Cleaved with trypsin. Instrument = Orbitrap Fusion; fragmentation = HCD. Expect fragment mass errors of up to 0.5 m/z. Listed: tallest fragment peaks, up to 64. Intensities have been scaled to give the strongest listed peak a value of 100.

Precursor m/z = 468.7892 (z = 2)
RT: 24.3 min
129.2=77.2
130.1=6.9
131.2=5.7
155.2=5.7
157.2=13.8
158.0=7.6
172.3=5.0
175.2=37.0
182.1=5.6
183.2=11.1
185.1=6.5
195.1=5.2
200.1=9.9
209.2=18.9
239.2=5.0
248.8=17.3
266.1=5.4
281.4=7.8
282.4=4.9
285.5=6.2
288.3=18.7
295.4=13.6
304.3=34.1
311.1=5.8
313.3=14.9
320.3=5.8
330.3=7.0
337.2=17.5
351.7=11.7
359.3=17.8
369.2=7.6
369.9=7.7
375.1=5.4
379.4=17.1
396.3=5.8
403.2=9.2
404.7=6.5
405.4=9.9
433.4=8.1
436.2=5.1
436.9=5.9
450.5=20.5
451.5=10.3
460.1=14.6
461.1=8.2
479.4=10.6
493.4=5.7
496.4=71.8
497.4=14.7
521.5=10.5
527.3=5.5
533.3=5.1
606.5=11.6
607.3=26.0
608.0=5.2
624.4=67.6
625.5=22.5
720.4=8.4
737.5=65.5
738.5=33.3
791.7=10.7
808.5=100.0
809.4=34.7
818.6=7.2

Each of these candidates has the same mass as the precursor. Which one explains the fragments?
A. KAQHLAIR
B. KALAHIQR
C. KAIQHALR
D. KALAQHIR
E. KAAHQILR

C
Number of matched b and y ions: 8 for A, 9 for B, 12 for C, 9 for D and 7 for E.

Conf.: confident, 99%
Assignments: 157.2 [y1-H2O] | 172.3 [a2] | 175.2 [y1] | 182.1 [b2-H2O] | 183.2 [b2-NH3] | 200.1 [b2] | 248.8 [y4^2] | 288.3 [y2] | 313.3 [b3] | 359.3 [y3] | 460.1 [precursor-H2O^2] | 496.4 [y4] | 497.4 [y4 iso1] | 607.3 [y5-NH3] | 624.4 [y5] | 625.5 [y5 iso1] | 737.5 [y6] | 738.5 [y6 iso1] | 808.5 [y7] | 809.4 [y7 iso1]